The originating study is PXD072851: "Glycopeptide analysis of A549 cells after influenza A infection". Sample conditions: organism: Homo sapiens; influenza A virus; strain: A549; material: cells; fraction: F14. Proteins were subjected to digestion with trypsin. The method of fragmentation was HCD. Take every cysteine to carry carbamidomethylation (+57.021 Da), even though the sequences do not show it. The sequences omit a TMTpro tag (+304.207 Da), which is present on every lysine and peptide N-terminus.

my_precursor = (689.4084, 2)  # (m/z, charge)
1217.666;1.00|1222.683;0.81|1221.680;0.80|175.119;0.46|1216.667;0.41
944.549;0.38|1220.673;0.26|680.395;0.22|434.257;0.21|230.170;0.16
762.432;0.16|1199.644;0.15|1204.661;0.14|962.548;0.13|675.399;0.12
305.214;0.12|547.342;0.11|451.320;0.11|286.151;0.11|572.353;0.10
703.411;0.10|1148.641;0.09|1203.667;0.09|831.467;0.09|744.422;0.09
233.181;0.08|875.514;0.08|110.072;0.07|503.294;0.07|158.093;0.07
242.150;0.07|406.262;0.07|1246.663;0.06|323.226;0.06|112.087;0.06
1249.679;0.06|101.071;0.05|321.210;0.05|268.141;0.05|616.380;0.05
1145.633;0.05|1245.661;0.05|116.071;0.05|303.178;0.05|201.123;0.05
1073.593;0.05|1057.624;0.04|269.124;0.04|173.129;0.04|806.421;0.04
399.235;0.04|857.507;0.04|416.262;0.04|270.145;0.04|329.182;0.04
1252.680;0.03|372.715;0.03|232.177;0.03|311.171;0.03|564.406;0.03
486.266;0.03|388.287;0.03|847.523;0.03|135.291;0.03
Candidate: ELQSLSLQR (99%)
Modified residues: only the fixed ones; Elemental formula: C53[13C]7H105N15[15N]2O19; Monoisotopic mass: 1376.7948 Da; Intensity explained: 37%; Backbone bonds with an ion: 8 of 8; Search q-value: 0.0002; Neutral mass: 1376.802 Da
Fragment annotation: imm Q at 101.071, imm R-NH3 at 112.087, y1-NH3 at 158.093, y1 at 175.119, y2-NH3 at 286.151, y2 at 303.178, tag ion at 305.214, int LQS-H2O at 311.171, int LQS at 329.182, y3-NH3 at 399.235, a1 at 406.262, y3 at 416.262, b1 at 434.257, y4-NH3 at 486.266, y4 at 503.294, b2 at 547.342, y5 at 616.380, b3 at 675.399, p-H2O²⁺ at 680.395, y6 at 703.411, b4-H2O at 744.422, b4 at 762.432, y7 at 831.467, a5 at 847.523, b5-H2O at 857.507, b5 at 875.514, y8 at 944.549, b6 at 962.548, b7-H2O at 1057.624